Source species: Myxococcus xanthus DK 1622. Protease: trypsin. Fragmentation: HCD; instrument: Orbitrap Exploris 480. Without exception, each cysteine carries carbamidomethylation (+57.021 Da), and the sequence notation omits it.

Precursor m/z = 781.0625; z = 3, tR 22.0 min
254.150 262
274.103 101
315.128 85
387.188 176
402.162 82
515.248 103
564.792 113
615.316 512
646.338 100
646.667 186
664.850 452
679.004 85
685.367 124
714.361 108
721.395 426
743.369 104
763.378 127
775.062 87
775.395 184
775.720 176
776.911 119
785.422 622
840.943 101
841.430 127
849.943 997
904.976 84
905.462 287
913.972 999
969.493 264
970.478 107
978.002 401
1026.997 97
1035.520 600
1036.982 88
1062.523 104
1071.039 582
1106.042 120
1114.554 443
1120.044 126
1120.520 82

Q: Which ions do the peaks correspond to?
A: 564.792: y11++; 615.316: y12++; 664.850: y13++; 721.395: y14++; 785.422: y15++; 849.943: y16++; 913.972: y17++; 978.002: y18++; 1071.039: y20++; 714.361: y20+++; 1114.554: y21++; 743.369: y21+++; 387.188: b4; 515.248: b5; 1035.520: b20++; 776.911: y15-NH3++; 840.943: y16-H2O++; 841.430: y16-NH3++; 904.976: y17-H2O++; 905.462: y17-NH3++; 969.493: y18-NH3++; 1062.523: y20-NH3++; 1106.042: y21-NH3++; 254.150: b3-H2O; 1026.997: b20-NH3++; 775.062: p-H2O+++; 775.395: p-NH3+++; 274.103: int SAD; 315.128: int ADQ; 402.162: int SADQ

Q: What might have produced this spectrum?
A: LSADQQEQLVTSGALDEAGRPR [very strong, 99%]